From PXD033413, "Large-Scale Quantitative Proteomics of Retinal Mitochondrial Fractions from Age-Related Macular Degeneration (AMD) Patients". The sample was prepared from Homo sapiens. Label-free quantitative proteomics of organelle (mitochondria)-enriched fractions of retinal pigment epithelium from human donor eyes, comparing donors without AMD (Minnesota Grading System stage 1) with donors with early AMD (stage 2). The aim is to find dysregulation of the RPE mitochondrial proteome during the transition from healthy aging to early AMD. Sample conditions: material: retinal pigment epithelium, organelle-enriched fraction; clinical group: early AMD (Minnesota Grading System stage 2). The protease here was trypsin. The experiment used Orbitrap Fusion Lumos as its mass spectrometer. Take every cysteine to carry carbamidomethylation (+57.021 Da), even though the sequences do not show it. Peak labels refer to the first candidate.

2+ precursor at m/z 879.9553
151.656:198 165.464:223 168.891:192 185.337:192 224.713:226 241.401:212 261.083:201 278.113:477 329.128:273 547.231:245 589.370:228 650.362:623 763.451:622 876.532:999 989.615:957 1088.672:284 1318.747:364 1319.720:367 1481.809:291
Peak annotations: b_2-17 (261.083) | b_2 (278.113) | y_5 (650.362) | y_6 (763.451) | y_7 (876.532) | y_8 (989.615) | y_9 (1088.672) | y_11 (1318.747) | y_12 (1481.809)
Best candidate: YNYDDVLLLSQFIR
Conf.: 99%
Chemical formula: C82H123N19O24; Monoisotopic mass: 1757.8988 Da; Matched intensity: 67%; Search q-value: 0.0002; Organism: Homo sapiens; Measured neutral mass: 1757.896 Da; Order not fixed by the main ion series: Y1-N2, S10-R14